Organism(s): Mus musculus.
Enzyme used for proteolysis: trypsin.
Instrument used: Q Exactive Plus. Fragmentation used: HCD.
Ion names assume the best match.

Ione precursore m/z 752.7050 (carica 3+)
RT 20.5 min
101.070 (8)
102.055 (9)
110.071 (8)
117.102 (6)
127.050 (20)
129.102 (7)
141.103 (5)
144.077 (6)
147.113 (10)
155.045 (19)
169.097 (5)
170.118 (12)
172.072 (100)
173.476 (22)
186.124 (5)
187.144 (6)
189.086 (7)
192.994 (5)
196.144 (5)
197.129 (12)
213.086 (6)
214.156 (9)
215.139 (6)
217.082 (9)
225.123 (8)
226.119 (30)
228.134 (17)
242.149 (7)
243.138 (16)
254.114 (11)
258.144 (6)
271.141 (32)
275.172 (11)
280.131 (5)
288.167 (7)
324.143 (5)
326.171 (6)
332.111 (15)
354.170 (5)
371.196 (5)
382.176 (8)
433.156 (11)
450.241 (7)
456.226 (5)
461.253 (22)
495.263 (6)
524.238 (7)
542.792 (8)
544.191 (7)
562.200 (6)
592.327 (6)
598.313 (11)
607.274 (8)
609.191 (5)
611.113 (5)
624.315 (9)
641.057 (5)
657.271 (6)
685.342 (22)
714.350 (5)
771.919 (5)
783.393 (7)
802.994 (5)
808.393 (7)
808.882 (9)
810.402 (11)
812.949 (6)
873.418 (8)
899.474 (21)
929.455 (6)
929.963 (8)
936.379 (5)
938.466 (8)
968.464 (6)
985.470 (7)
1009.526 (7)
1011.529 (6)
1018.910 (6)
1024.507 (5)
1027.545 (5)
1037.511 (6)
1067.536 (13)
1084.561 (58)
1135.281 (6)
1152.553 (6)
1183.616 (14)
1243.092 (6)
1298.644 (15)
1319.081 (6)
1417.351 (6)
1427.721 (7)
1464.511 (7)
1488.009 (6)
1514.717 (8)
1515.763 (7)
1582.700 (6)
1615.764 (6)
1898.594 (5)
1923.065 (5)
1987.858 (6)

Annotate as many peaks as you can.
y1 147.11; y2 275.17; y3 461.25; y4 598.31; y5 685.34; y6 899.47; y6++ 450.24; y7 1027.55; y8 1084.56; y9 1183.62; y10 1298.64; y11++ 714.35; y12 1514.72; y13 1615.76; y13++ 808.39; y15++ 929.46; b2 172.07; b3 271.14; y1-H2O 129.10; y2-NH3 258.14; y7-H2O 1009.53; y8-NH3 1067.54; b2-NH3 155.05; b3-NH3 254.11; b4-NH3 382.18; b5-NH3 495.26; a2 144.08; int. TS 189.09; int. QL-CO 214.16; int. SE 217.08; int. VQ 228.13; int. QL 242.15; int. HW 324.14; int. SED 332.11; int. QLE 371.20; int. TSED 433.16; imm(Q) 101.07; imm(E) 102.06; imm(H) 110.07; y15++ M+1 929.96

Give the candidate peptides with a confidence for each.
GNVQLETSEDVGQK(+86.04)SHWQK
Confidence in the match: strong, 90%
Not ruled out: none

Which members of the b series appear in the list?
b2 and b3.